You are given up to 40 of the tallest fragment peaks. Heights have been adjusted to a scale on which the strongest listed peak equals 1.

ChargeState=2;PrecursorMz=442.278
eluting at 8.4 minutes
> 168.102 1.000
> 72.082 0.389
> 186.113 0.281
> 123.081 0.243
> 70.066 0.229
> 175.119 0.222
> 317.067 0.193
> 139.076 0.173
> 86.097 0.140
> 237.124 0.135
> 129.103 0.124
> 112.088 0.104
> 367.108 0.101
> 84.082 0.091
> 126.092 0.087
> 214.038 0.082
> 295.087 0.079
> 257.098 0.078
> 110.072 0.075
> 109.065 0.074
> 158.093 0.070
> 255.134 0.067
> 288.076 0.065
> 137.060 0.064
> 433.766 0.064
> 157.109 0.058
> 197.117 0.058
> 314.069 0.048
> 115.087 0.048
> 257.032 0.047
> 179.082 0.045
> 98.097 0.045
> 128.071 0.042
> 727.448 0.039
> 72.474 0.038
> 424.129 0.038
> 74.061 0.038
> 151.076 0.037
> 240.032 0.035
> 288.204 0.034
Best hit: RGPLLATR
Estimated probability: 0.90
Mods: none
Calculated mass: 882.5399 Da
Bonds covered: 2 of 7
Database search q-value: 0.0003
Observed mass: 882.541 Da
Annotated peaks: P immonium at 70.07, T immonium at 74.06, L/I immonium at 86.10, R-NH3 immonium at 112.09, y1-H2O at 157.11, y1-NH3 at 158.09, y1 at 175.12, precursor-NH3²⁺ at 433.77, y7 at 727.45

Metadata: Species: Nitrospira moscoviensis. The sample: strain: M-1; genome: NZ_CP011801.1; material: cells; medium: NOB mineral salts medium with nitrite; setting: membrane bioreactor, steady state; extract: membrane protein fraction (DDM solubilised). The protease here was trypsin. Acquired on Q Exactive.